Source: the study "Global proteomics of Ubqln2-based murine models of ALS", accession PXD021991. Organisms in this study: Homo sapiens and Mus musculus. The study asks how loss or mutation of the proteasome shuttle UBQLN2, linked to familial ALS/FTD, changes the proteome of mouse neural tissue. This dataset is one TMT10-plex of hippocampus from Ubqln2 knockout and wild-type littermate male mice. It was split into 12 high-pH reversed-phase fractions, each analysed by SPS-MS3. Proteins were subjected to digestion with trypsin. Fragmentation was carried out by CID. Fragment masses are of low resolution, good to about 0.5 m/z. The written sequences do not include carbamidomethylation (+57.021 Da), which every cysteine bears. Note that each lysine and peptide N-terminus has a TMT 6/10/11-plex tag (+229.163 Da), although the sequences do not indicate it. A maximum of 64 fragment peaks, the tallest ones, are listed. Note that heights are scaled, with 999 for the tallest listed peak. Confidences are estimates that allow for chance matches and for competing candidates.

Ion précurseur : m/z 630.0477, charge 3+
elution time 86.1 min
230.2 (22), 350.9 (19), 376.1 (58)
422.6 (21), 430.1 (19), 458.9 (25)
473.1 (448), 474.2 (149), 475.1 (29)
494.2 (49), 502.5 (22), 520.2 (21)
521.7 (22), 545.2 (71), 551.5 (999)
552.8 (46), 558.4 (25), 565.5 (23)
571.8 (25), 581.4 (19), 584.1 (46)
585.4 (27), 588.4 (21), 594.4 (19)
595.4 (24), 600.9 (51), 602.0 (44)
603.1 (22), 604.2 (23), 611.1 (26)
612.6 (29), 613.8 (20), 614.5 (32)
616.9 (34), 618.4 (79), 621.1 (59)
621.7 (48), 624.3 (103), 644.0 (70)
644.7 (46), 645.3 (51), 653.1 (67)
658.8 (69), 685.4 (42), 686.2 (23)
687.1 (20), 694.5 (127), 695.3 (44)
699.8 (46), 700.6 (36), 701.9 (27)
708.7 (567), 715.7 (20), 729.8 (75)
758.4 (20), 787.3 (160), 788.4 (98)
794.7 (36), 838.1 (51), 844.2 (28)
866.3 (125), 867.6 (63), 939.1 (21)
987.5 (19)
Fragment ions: 376.1 y1; 473.1 y2; 787.3 y4; 551.5 b7++; 708.7 b9++; 624.3 p-H2O+++; 474.2 y2 M+1; 788.4 y4 M+1
Possible identities:
1. KLTGGAN[Deamidated]WQPK, less likely
2. KLTGGANWQ[Deamidated]PK, less likely
Positional isomers that this scan does not fully resolve.